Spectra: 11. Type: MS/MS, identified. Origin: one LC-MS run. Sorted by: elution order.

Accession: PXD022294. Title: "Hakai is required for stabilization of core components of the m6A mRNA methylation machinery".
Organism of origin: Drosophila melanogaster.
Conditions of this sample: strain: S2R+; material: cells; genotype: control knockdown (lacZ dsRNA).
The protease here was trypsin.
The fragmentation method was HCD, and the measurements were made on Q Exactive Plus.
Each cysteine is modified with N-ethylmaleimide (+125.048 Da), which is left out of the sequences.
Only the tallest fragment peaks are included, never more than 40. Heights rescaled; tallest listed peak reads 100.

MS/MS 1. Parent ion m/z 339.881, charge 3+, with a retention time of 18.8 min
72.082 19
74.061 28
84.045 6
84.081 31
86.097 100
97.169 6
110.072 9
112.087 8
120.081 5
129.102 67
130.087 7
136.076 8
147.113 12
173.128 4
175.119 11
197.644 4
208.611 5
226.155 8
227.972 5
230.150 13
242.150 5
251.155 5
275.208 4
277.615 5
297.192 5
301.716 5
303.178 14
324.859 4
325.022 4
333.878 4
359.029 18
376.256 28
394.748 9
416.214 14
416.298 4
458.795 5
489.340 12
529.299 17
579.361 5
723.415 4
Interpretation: TKADIITKK - 99%
Annotation: y1 at 147.113 | y1^2 at 74.061 | y2 at 275.208 | y3 at 376.256 | y4 at 489.340 | y5^2 at 301.716 | y7^2 at 394.748 | y8^2 at 458.795 | b2 at 230.150 | b4 at 416.214 | b4^2 at 208.611 | b5 at 529.299 | y1-H2O at 129.102 | y1-NH3 at 130.087 | precursor-H2O^3 at 333.878 | Imm-K-NH3 at 84.081 | Imm-L/I at 86.097

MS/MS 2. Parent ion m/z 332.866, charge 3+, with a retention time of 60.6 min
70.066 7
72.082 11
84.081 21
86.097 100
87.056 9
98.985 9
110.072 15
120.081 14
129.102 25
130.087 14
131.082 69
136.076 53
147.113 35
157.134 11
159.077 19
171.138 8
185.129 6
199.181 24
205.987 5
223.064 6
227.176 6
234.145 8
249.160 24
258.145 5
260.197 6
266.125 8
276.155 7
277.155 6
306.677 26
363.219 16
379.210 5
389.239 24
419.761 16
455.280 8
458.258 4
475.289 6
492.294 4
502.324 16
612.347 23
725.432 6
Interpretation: SALIHQLSK - 99%
Protein match: Ribosome biogenesis protein BOP1 homolog (CG5033, Q7K0Y1)
Annotation: y1 at 147.113 | y2 at 234.145 | y4 at 475.289 | y5 at 612.347 | y5^2 at 306.677 | y6 at 725.432 | y6^2 at 363.219 | y7^2 at 419.761 | y8^2 at 455.280 | b2 at 159.077 | y1-H2O at 129.102 | y1-NH3 at 130.087 | y4-NH3 at 458.258 | a2 at 131.082 | int AL-CO at 157.134 | int AL at 185.129 | int LI-CO at 199.181 | int LI at 227.176 | int HQ at 266.125 | int IHQ at 379.210 | int LIHQ at 492.294 | Imm-K-NH3 at 84.081 | Imm-L/I at 86.097 | Imm-H at 110.072

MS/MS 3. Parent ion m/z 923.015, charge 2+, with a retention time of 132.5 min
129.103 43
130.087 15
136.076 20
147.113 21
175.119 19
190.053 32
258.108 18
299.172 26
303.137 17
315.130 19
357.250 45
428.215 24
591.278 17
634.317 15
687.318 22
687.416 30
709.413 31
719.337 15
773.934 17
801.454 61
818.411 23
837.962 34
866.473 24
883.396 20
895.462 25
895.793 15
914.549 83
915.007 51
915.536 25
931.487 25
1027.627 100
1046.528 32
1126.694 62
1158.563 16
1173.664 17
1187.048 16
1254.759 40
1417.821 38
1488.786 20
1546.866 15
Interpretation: IGQEYQVILNSSRPLK - 99%
Protein match: TEP1-F (Tep4, M9PDR0)
Annotation: y1 at 147.113 | y3 at 357.250 | y6 at 687.416 | y7 at 801.454 | y8 at 914.549 | y9 at 1027.627 | y10 at 1126.694 | y11 at 1254.759 | y12 at 1417.821 | y12^2 at 709.413 | y13 at 1546.866 | y13^2 at 773.934 | y14^2 at 837.962 | y15^2 at 866.473 | b3 at 299.172 | b4 at 428.215 | b5 at 591.278 | b6 at 719.337 | b7 at 818.411 | b8 at 931.487 | b13 at 1488.786 | y1-H2O at 129.103 | y1-NH3 at 130.087 | int QE at 258.108 | int GQE at 315.130 | Imm-Y at 136.076

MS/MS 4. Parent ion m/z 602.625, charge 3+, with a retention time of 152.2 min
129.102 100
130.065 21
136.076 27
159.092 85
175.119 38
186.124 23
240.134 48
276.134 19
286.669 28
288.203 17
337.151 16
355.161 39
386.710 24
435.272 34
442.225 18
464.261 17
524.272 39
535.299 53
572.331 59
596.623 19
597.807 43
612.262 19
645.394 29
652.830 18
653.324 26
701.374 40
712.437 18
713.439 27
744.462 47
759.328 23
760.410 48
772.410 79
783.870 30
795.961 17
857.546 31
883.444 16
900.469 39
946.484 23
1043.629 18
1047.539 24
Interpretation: [Gln->pyro-Glu]-QKDEQFFQAEHFLR - 99%
Protein match: Karst, isoform E (kst, A8JNJ6)
Annotation: y1 at 175.119 | y2 at 288.203 | y3 at 435.272 | y4 at 572.331 | y4^2 at 286.669 | y5 at 701.374 | y6 at 772.410 | y6^2 at 386.710 | y7 at 900.469 | y8 at 1047.539 | y8^2 at 524.272 | y9^2 at 597.807 | y12^2 at 783.870 | b2 at 240.134 | b3 at 355.161 | b5 at 612.262 | b6 at 759.328 | y7-NH3 at 883.444 | y7-NH3^2 at 442.225 | y10-H2O^2 at 652.830 | y10-NH3^2 at 653.324 | b3-H2O at 337.151 | precursor-H2O^3 at 596.623 | int QF at 276.134
Probable co-eluting peptide: NVHLAPQWLVQLEKK, charge 3, m/z 601.68; its peaks: b4 at 464.261 | b5 at 535.299 | y5 at 645.394 | y6 at 744.462 | b7 at 760.410 | y7 at 857.546 | b8 at 946.484 | y8 at 1043.629

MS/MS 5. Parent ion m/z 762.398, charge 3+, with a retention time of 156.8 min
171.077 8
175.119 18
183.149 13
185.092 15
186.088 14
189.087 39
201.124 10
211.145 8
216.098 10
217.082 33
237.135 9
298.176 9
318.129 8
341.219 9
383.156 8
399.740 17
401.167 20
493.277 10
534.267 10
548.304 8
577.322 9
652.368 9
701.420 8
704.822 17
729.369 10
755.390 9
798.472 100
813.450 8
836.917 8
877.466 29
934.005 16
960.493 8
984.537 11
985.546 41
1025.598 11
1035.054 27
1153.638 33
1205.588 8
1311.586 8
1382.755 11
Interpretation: SETTIEEIDIENLPPSELKK - 90%
Protein match: N(Alpha)-acetyltransferase 15/16, isoform A (Naa15-16, Q9VWI2)
Annotation: y6 at 701.420 | y7 at 798.472 | y7^2 at 399.740 | y9 at 1025.598 | y12 at 1382.755 | y15^2 at 877.466 | y16^2 at 934.005 | y17^2 at 984.537 | y18^2 at 1035.054 | b2 at 217.082 | b3 at 318.129 | b4-H2O at 401.167 | a2 at 189.087 | int LP-CO at 183.149 | int PS at 185.092 | int LP at 211.145 | int PPSELK at 652.368

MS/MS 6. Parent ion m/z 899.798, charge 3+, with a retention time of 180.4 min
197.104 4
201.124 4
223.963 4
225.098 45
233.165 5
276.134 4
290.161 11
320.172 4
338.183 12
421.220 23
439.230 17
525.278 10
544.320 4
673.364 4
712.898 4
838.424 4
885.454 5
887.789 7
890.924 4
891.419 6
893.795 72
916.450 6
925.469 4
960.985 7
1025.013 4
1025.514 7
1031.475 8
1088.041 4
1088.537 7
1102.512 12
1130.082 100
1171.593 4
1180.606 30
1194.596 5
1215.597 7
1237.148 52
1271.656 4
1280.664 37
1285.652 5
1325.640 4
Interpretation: HSLTPLQAVLVGEMGDRENIQAYR - 90%
Protein match: Tubulin-specific chaperone D (Tbcd, Q9VQ78)
Annotation: y8^2 at 525.278 | y16^2 at 925.469 | y17^2 at 960.985 | y18^2 at 1025.013 | y20^2 at 1130.082 | y22^2 at 1237.148 | y23^2 at 1280.664 | b2 at 225.098 | b3 at 338.183 | b4 at 439.230 | b22^2 at 1180.606 | y23-H2O^2 at 1271.656 | b3-H2O at 320.172 | b4-H2O at 421.220 | b22-H2O^2 at 1171.593 | a2 at 197.104 | precursor-H2O^3 at 893.795 | int SL at 201.124 | y18^2 iso1 at 1025.514

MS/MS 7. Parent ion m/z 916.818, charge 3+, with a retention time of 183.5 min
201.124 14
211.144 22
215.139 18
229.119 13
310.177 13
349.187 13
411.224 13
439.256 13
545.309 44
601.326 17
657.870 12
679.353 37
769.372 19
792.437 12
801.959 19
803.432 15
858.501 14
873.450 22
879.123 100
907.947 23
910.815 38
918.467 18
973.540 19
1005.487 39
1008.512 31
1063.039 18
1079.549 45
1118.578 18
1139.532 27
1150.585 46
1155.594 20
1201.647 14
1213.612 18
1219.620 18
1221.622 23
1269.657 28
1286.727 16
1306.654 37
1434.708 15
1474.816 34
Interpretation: IPLDGKSYVVELQSTLSDKTYTYK - 99%
Annotation: y2 at 310.177 | y3 at 411.224 | y6 at 803.432 | y8 at 1005.487 | y9 at 1118.578 | y10 at 1219.620 | y11 at 1306.654 | y12 at 1434.708 | y18^2 at 1063.039 | y20^2 at 1155.594 | y22^2 at 1269.657 | y23^3 at 879.123 | b2 at 211.144 | b4 at 439.256 | b9 at 973.540 | b11 at 1201.647 | b11^2 at 601.326 | b12^2 at 657.870 | precursor-H2O^3 at 910.815 | int LS at 201.124 | int TL at 215.139 | int LD at 229.119

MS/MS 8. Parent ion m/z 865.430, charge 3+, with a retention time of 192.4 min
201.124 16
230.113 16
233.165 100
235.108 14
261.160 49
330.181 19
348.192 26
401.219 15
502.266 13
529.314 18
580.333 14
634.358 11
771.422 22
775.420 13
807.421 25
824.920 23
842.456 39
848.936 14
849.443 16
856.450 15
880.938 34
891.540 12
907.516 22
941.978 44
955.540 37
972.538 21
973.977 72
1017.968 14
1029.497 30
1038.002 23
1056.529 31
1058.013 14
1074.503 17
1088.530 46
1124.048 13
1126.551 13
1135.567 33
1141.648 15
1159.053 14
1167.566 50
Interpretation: IFSATQWM[Oxidation]DQTQSVIAHM[Oxidation]LQVK - 99%
Annotation: y5 at 634.358 | y6 at 771.422 | y7 at 842.456 | y8 at 955.540 | y10 at 1141.648 | y14^2 at 807.421 | y15^2 at 880.938 | y16^2 at 973.977 | y17^2 at 1038.002 | y18^2 at 1088.530 | y19^2 at 1124.048 | y20^2 at 1167.566 | b2 at 261.160 | b3 at 348.192 | y8-CH4SO at 891.540 | y14-CH4SO^2 at 775.420 | y15-CH4SO^2 at 848.936 | y16-CH4SO^2 at 941.978 | y17-NH3^2 at 1029.497 | y18-CH4SO^2 at 1056.529 | y20-CH4SO^2 at 1135.567 | y20-NH3^2 at 1159.053 | b3-H2O at 330.181 | b4-H2O at 401.219 | b5-H2O at 502.266 | a2 at 233.165 | int TQ at 230.113 | int FS at 235.108 | y15-CH4SO^2 iso1 at 849.443

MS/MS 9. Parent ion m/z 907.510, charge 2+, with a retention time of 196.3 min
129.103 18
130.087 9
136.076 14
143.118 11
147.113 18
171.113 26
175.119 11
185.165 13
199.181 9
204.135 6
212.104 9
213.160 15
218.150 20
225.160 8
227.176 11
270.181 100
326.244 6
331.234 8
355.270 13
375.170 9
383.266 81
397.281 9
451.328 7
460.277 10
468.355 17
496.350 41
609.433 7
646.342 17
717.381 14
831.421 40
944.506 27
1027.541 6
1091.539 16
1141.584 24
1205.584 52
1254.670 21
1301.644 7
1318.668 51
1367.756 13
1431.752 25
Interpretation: GIVIILNM[Oxidation]INAGEEIAK - 99%
Protein match: SD10334p (unc-45, Q960B1)
Annotation: y1 at 147.113 | y2 at 218.150 | y3 at 331.234 | y4 at 460.277 | y6 at 646.342 | y7 at 717.381 | y8 at 831.421 | y9 at 944.506 | y10 at 1091.539 | y11 at 1205.584 | y12 at 1318.668 | y13 at 1431.752 | b2 at 171.113 | b3 at 270.181 | b4 at 383.266 | b5 at 496.350 | b6 at 609.433 | y1-H2O at 129.103 | y1-NH3 at 130.087 | y10-CH4SO at 1027.541 | y11-CH4SO at 1141.584 | y12-CH4SO at 1254.670 | y12-NH3 at 1301.644 | y13-CH4SO at 1367.756 | a2 at 143.118 | a4 at 355.270 | a5 at 468.355 | int IV-CO at 185.165 | int II-CO at 199.181 | int IV at 213.160 | int II at 227.176 | int IVI at 326.244 | int LNM[Oxidation] at 375.170

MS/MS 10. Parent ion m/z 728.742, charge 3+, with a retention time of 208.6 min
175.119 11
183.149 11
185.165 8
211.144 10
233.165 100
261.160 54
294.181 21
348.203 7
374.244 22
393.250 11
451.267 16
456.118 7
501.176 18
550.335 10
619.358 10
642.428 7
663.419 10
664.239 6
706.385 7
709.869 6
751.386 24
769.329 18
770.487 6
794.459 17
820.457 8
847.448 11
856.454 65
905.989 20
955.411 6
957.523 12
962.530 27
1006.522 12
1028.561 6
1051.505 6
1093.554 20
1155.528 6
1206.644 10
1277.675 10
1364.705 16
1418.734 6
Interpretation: FILVPLHSALSGEDQALVFK - 99%
Protein match: Putative ATP-dependent RNA helicase DHX57 (Dmel\CG1582, Q9VZ55)
Annotation: y2 at 294.181 | y3 at 393.250 | y7 at 820.457 | y9 at 1006.522 | y10 at 1093.554 | y11 at 1206.644 | y12 at 1277.675 | y13 at 1364.705 | y14^2 at 751.386 | y16^2 at 856.454 | y17^2 at 905.989 | y18^2 at 962.530 | b2 at 261.160 | b3 at 374.244 | y16-H2O^2 at 847.448 | a2 at 233.165 | int PL-CO at 183.149 | int PL at 211.144 | int PLH at 348.203 | int PLHSAL at 619.358

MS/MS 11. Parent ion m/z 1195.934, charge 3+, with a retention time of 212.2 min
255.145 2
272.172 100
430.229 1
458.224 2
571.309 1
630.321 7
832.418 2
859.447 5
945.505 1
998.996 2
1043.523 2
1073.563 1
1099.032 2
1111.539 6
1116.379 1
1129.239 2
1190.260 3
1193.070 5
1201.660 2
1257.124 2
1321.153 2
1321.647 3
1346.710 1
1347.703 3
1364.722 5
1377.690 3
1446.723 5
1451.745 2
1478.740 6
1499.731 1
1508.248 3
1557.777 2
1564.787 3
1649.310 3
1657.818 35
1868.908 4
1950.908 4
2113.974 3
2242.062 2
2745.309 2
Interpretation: AETGVLNFLQKYPEYDGRDVTIAIFDSGVDPR - 90%
Protein match: Tripeptidyl-peptidase 2 (TppII, Q9V6K1)
Annotation: y2 at 272.172 | y6 at 630.321 | y16^2 at 859.447 | y20^2 at 1111.539 | y21^2 at 1193.070 | y22^2 at 1257.124 | y23^2 at 1321.153 | y24^2 at 1377.690 | y26^2 at 1508.248 | y27^2 at 1564.787 | y30^3 at 1129.239 | b5 at 458.224 | b6 at 571.309 | b8 at 832.418 | b9 at 945.505 | b10 at 1073.563 | b11 at 1201.660 | b12 at 1364.722 | b16 at 1868.908 | b19^2 at 1099.032 | b24^2 at 1347.703 | b26^2 at 1478.740 | b30^2 at 1657.818 | y2-NH3 at 255.145 | y26-NH3^2 at 1499.731 | b12-H2O at 1346.710 | b30-NH3^2 at 1649.310 | a5 at 430.229 | precursor-NH3^3 at 1190.260 | y23^2 iso1 at 1321.647